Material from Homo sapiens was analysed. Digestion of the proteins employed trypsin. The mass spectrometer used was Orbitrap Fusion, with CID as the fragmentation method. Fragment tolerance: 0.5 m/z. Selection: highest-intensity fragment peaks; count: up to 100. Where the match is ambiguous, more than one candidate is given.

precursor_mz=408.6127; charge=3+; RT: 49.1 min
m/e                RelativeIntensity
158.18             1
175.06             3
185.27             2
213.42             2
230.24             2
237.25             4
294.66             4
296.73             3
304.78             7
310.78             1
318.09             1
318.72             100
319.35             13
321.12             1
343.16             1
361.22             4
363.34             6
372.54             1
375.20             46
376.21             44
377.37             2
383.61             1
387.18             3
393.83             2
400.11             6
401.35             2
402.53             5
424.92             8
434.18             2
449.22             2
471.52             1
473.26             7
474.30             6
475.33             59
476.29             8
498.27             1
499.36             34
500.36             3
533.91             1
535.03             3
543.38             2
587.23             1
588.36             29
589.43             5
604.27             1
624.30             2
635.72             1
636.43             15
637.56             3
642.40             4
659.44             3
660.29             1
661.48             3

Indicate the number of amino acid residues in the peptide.
The peptide has 7 residues.

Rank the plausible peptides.
- (tmt)-VAVHLVK(tmt) (firm, 99%)

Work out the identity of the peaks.
376.21 y1
475.33 y2
588.36 y3
294.66 y3^2
363.34 y4^2
499.36 b3
636.43 b4
318.72 b4^2
375.20 b5^2
424.92 b6^2
377.37 y1 isotope
476.29 y2 isotope
500.36 b3 isotope
589.43 y3 isotope
637.56 b4 isotope

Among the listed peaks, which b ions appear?
b3, b4, b5 and b6.

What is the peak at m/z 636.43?
Ion b4 is the peak at m/z 636.43: the first 4 residues (VAVH), charge 1+.

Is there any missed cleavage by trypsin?
No.

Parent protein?
C-C chemokine receptor type 1 (CCR1, P32246), residues 320 to 326.